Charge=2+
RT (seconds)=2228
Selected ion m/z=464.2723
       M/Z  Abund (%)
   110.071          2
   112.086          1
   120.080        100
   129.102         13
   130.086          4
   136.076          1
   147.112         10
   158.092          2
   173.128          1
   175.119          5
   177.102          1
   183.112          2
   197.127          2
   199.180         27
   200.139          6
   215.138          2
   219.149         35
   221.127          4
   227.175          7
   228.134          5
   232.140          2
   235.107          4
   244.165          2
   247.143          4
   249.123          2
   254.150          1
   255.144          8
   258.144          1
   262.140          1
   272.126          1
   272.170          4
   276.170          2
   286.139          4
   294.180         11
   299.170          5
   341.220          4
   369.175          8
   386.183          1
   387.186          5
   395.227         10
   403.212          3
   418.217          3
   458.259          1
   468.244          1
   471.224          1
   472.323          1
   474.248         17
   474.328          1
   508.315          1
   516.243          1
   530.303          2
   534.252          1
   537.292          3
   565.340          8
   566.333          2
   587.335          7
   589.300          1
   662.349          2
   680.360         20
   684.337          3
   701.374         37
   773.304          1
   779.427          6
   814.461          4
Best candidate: LINIAMPR
Assignment confidence: 0.99
Calculated monoisotopic mass: 926.5372 Da
Intensity explained: 31%
Neutral mass: 926.530 Da
Annotation:
175.119 y1+
272.170 y2+
403.212 y3+
474.248 y4+
587.335 y5+
701.374 y6+
814.461 y7+
227.175 b2+
341.220 b3+
158.092 y1-NH3+
255.144 y2-NH3+
386.183 y3-NH3+
684.337 y6-NH3+
508.315 b5-NH3+
199.180 a2+
299.170 internal NIA
112.086 imm(R-NH3)

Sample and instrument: The proteins underwent trypsin digestion. Which instrument and fragmentation? Orbitrap Exploris 480 and HCD.